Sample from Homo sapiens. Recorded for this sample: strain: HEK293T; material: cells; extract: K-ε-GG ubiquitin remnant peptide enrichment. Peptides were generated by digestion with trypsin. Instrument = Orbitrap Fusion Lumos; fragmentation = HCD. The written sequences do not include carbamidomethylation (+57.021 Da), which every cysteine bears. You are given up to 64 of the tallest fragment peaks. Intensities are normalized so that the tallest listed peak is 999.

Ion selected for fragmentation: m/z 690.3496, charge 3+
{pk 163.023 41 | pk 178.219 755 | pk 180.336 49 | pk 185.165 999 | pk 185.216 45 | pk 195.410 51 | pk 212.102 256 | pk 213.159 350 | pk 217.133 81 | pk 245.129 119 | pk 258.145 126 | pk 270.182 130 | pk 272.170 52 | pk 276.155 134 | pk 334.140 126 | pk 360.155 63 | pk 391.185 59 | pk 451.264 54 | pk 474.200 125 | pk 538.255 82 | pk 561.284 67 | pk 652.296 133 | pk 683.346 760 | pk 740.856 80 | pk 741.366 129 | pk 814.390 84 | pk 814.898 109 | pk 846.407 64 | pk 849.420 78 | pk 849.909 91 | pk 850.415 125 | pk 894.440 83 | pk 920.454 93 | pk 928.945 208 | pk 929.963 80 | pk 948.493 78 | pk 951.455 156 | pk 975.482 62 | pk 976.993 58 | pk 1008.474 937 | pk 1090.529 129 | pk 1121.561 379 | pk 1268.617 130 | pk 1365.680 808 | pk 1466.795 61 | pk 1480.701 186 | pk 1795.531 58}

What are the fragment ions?
- a2+, 185.17
- b2+, 213.16
- internal-PF-CO, 217.13
- internal-PF, 245.13
- y2-H2O+, 258.15
- b3+, 270.18
- y2+, 276.16
- internal-AFD, 334.14
- internal-FDP, 360.16
- y3+, 391.19
- y4+, 538.26
- y9++, 561.28
- y5+, 652.30
- y11++, 683.35
- y12++, 740.86
- y13++, 814.39
- y13++ iso1, 814.90
- y14++, 849.91
- y14++ iso1, 850.42
- y6+, 894.44
- y16++, 928.95
- b9+, 948.49
- y7+, 951.46
- y8+, 1008.47
- y9+, 1121.56
- y10+, 1268.62
- y11+, 1365.68
- y12+, 1480.70

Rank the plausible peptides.
1. VLGTAFDPFLGGK[+114.0429]NFDEK [near certain, 99%]

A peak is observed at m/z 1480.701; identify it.
m/z 1480.701 is due to y12+, that is, the last 12 residues (DPFLGGKNFDEK), charge 1+.